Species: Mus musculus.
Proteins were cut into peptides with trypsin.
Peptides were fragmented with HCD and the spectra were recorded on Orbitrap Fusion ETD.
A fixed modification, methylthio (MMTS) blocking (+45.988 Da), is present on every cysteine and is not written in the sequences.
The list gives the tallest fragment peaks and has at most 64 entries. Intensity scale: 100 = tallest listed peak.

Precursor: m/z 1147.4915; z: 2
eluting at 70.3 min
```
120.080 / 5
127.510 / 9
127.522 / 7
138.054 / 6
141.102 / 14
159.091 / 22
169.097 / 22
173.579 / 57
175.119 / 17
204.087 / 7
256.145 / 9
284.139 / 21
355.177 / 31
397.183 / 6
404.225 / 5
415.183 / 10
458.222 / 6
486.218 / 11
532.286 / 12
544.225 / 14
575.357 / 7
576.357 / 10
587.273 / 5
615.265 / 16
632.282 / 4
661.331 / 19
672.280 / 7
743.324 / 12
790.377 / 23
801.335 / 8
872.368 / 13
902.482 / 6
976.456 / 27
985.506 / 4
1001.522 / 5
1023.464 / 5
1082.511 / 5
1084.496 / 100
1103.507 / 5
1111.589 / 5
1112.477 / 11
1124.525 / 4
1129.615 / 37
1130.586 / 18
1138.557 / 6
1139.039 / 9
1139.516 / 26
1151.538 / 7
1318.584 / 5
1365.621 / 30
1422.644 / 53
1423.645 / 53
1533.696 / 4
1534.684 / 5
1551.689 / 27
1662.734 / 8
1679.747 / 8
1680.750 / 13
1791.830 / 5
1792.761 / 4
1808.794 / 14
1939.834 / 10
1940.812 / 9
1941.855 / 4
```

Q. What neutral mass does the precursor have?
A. 2292.968 Da, i.e. (m/z − 1.00728) × 2.

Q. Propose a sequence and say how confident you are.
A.
* APWMEQEGPEYWEEQTQR (0.99)

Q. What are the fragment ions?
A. 141.102 -> a2, 159.091 -> imm(W), 169.097 -> b2, 175.119 -> y1, 355.177 -> b3, 404.225 -> y3, 415.183 -> PWM internal, 486.218 -> b4, 532.286 -> y4, 544.225 -> PWME internal, 587.273 -> a5, 615.265 -> b5, 661.331 -> y5, 743.324 -> b6, 790.377 -> y6, 801.335 -> PWMEQE internal, 872.368 -> b7, 976.456 -> y7, 1139.516 -> y8, 1365.621 -> y10, 1422.644 -> y11, 1423.645 -> y11 isotope, 1533.696 -> y12-H2O, 1534.684 -> y12-NH3, 1551.689 -> y12, 1662.734 -> y13-NH3, 1679.747 -> y13, 1680.750 -> y13 isotope, 1808.794 -> y14, 1939.834 -> y15

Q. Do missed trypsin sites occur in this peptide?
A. Missed cleavages: none.